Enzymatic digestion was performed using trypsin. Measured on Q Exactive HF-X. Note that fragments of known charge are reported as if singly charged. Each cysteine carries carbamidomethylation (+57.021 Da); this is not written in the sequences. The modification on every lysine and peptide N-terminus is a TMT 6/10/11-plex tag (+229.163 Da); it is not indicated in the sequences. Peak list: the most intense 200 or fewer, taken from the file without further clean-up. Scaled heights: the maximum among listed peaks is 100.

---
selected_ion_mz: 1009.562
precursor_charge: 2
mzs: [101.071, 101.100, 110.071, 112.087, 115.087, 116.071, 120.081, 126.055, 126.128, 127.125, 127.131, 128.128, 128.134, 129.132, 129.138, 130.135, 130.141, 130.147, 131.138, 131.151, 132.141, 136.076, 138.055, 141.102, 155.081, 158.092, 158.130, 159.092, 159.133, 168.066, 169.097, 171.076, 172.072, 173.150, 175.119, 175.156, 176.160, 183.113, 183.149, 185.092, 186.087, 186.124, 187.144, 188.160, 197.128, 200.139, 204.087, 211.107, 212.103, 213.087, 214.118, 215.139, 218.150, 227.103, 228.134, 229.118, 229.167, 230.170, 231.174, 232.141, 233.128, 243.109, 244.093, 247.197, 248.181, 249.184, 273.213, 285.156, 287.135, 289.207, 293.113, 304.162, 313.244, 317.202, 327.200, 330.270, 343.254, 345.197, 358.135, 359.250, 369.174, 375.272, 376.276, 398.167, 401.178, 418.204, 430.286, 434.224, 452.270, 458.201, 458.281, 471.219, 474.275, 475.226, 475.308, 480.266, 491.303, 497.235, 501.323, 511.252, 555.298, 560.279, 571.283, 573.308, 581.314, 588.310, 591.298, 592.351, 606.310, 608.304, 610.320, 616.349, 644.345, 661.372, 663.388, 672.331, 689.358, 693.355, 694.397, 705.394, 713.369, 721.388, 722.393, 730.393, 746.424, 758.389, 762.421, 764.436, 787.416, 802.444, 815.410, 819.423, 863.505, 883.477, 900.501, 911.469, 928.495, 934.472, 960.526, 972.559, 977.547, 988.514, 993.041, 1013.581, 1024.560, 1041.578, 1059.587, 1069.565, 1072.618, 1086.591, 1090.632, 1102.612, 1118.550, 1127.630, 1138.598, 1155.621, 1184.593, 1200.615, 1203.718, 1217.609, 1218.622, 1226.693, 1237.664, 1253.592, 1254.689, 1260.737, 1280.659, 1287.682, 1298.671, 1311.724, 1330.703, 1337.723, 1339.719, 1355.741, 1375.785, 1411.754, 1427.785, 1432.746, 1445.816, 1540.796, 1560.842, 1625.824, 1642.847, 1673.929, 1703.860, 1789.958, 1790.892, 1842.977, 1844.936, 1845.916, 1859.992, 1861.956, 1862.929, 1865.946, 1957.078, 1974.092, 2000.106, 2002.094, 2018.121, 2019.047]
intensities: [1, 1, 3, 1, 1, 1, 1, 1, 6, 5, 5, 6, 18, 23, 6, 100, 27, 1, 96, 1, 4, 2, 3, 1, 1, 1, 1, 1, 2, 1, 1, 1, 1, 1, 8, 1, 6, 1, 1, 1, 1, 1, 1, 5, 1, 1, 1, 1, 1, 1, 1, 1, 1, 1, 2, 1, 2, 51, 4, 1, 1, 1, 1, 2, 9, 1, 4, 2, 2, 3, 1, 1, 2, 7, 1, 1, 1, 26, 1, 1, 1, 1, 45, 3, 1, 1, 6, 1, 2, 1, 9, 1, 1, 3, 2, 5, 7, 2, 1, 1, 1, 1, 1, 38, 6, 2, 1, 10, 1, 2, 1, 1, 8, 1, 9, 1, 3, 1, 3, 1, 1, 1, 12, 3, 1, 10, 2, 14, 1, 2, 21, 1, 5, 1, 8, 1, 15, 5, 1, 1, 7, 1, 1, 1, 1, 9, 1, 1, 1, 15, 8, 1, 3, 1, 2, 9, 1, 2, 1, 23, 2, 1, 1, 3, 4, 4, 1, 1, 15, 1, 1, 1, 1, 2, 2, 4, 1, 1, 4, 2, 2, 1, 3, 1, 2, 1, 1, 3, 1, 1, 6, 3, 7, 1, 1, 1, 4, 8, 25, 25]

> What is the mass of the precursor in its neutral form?
2017.109 Da, the result of (m/z minus 1.00728) times 2.

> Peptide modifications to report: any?
No, there is none to report.

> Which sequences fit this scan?
DIDANGILNVTATDK
Reliability: very strong

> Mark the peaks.
  126.128 reporter
  127.125 reporter
  127.131 reporter
  128.128 reporter
  128.134 reporter
  129.132 reporter
  129.138 reporter
  130.135 reporter
  130.141 reporter
  130.147 reporter
  131.138 reporter
  131.151 reporter
  132.141 reporter M+1
  158.092 int AN-CO
  172.072 int NG
  186.087 int AN
  186.124 int NV-CO
  200.139 int LN-CO
  214.118 int NV
  228.134 int LN
  229.118 int ID
  230.170 whole tag
  231.174 whole tag M+1
  243.109 int ANG
  285.156 int NGI
  317.202 a1
  345.197 b1
  358.135 int DANG
  359.250 y1-NH3
  376.276 y1
  430.286 a2
  458.281 b2
  474.275 y2-NH3
  491.303 y2
  555.298 b3-H2O
  573.308 b3
  592.351 y3
  616.349 a4
  644.345 b4
  663.388 y4
  730.393 a5
  746.424 y5-H2O
  758.389 b5
  764.436 y5
  787.416 a6
  815.410 b6
  863.505 y6
  900.501 a7
  911.469 b7-NH3
  928.495 b7
  960.526 y7-NH3
  977.547 y7
  1013.581 a8
  1024.560 b8-NH3
  1041.578 b8
  1072.618 y8-H2O
  1090.632 y8
  1127.630 a9
  1138.598 b9-NH3
  1155.621 b9
  1203.718 y9
  1226.693 a10
  1237.664 b10-NH3
  1254.689 b10
  1260.737 y10
  1337.723 b11-H2O
  1355.741 b11
  1445.816 y12
  1560.842 y13
  1625.824 b14-NH3
  1642.847 b14
  1673.929 y14
  2018.121 precursor